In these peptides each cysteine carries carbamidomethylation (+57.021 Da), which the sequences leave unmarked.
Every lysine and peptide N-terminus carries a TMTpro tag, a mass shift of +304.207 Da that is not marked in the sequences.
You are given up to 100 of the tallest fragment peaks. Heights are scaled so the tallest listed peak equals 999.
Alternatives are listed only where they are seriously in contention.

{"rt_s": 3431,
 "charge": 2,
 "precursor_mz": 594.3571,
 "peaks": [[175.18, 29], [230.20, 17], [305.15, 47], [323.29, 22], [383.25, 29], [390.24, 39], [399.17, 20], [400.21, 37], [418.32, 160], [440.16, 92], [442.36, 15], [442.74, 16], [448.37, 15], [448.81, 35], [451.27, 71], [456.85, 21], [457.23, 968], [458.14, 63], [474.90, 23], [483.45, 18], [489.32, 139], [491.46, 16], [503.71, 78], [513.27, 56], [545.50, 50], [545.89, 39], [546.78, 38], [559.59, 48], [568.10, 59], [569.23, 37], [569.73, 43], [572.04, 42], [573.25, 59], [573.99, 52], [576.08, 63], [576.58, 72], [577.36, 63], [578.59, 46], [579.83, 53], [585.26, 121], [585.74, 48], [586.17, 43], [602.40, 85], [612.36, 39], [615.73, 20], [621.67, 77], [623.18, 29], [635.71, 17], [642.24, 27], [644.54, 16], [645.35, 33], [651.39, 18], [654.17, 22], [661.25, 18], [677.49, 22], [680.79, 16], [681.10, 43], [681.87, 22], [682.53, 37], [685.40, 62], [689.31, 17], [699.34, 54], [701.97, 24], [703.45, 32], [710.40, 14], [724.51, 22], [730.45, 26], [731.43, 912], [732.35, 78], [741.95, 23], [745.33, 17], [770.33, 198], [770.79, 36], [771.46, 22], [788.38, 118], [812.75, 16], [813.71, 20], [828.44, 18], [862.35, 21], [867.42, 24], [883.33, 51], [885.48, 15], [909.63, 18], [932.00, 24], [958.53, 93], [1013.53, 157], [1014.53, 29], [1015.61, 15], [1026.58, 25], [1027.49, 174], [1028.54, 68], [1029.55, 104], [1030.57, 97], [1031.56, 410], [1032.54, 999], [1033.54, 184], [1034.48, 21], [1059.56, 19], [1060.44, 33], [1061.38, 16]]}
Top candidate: LALEGPQR (99%)
Intensity explained: 43%
Taxon: Streptomyces formicae
Order not shown by the fragments: none
Matched peaks:
175.18	y1
383.25	y3-17
390.24	a1
400.21	y3
418.32	b1
440.16	y4-17
457.23	y4
458.14	y4+i
489.32	b2
585.26	precursor-18(2+)
602.40	b3
699.34	y6
703.45	a4
731.43	b4
732.35	b4+i
770.33	y7
788.38	b5
867.42	b6-18
885.48	b6
1013.53	b7
1014.53	b7+i

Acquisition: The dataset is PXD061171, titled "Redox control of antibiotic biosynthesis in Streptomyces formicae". This one is from Streptomyces formicae. Sample conditions: material: whole-cell biomass; medium: SFM agar; time: 5 days growth. The digest was prepared with trypsin. The instrument was Orbitrap Eclipse, and the fragmentation method was CID. Expect fragment mass errors of up to 0.5 m/z.